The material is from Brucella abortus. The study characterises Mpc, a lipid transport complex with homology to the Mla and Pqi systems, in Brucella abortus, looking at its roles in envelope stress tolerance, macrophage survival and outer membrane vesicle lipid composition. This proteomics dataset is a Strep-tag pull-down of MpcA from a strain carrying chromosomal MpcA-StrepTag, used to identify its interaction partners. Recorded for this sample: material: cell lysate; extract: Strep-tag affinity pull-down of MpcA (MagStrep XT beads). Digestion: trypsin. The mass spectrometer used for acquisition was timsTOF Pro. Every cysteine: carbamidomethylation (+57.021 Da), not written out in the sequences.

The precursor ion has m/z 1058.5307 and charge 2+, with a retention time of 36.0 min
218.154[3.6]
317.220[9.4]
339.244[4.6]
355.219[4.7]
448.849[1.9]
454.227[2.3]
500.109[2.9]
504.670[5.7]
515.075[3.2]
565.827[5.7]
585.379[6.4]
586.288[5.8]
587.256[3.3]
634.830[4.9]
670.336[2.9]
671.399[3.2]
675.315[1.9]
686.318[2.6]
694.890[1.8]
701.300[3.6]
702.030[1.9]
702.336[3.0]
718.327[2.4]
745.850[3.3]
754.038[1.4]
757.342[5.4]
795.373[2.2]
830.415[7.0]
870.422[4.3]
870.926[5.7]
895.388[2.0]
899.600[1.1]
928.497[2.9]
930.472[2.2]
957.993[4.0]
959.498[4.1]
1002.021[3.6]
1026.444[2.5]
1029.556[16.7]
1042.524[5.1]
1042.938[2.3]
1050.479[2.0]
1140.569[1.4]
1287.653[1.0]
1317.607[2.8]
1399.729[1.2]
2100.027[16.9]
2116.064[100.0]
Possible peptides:
#1 NSPSSLMLQETEQSPAVVAK, almost certain, 99%
Modified residues: none
Formula: C89H150N24O33S
Mass error: -2.3 ppm
Share of listed intensity explained: 56%
Bond coverage: 10 of 19
From protein: NagB, glucosamine-fructose-6-phosphate aminotransferase (nagB, Q579D1)
Organism: Brucella abortus
Observed mass: 2115.047 Da
Peak labels: 218.154 = y2; 317.220 = y3; 671.399 = y7; 928.497 = y9; 1029.556 = y10; 1399.729 = y13; 957.993 = y18++; 586.288 = b6; 830.415 = b8; 1317.607 = b12; 1140.569 = y11-H2O; 634.830 = y12-H2O++; 2116.064 = parent